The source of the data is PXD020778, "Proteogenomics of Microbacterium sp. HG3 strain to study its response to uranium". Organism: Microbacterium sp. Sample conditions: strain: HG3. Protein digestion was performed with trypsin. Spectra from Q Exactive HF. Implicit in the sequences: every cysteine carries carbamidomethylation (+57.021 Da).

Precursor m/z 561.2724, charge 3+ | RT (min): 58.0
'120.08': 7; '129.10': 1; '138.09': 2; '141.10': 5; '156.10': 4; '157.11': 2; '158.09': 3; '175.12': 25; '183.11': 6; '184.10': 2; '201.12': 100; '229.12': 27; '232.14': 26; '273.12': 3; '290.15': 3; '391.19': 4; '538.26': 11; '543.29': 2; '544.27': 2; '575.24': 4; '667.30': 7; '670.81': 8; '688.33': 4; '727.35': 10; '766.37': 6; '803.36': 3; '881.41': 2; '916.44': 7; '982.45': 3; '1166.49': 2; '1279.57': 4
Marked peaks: y1 at 175.12, y2 at 290.15, y3 at 391.19, y4 at 538.26, y5 at 667.30, y6 at 766.37, y7 at 881.41, y8 at 982.45, y11++ at 670.81, y12++ at 727.35, b2 at 229.12, b8 at 916.44, y1-H2O at 157.11, y1-NH3 at 158.09, y2-NH3 at 273.12, b12-NH3++ at 688.33, a2 at 201.12, Imm-F at 120.08
Top hit: DLLSDRTDVEFTDR (prob. 0.99)
Mods: none
Theoretical neutral mass: 1680.7955 Da
Precursor error: -0.1 ppm
Share of listed intensity explained: 78%
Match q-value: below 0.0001
Order not fixed by the main ion series: D1-L2, S4-R6